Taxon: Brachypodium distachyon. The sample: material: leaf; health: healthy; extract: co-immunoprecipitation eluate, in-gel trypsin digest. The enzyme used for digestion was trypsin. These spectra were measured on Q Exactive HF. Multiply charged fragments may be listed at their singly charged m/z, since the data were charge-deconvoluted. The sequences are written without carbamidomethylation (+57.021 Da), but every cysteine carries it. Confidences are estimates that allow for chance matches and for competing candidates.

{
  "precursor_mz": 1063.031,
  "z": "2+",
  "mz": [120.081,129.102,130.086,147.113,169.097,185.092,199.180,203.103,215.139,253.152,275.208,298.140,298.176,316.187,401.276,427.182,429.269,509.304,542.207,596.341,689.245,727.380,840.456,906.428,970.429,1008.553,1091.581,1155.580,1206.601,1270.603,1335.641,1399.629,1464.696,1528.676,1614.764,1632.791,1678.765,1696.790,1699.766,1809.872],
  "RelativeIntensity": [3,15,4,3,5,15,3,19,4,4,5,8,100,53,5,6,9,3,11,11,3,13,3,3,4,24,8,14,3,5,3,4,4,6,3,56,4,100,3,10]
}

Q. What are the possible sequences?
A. TTILPAEEDM[Oxidation]PAIMSSFKK [99%]

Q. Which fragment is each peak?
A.
imm. F: 120.081
y1-H2O: 129.102
y1-NH3: 130.086
y1: 147.113
int(PA): 169.097
b2-H2O: 185.092
b2: 203.103
int(TI): 215.139
y2: 275.208
int(PAE): 298.140
b3-H2O: 298.176
b3: 316.187
a4: 401.276
int(PAEE): 427.182
b4: 429.269
y4: 509.304
int(PAEED): 542.207
y5: 596.341
int(PAEEDM[Oxidation]): 689.245
y6: 727.380
y7: 840.456
y9: 1008.553
y10: 1155.580
y11: 1270.603
y13-CH4SO: 1464.696
y15-CH4SO: 1632.791
y15-H2O: 1678.765
y15: 1696.790
y16: 1809.872

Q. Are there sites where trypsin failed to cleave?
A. 1 found, after K18.

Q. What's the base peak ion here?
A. Ion: b3-H2O. m/z: 298.176. Corresponds to the first 3 residues (TTI), charge 1+ after loss of water.

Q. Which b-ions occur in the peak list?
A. b2, b3 and b4.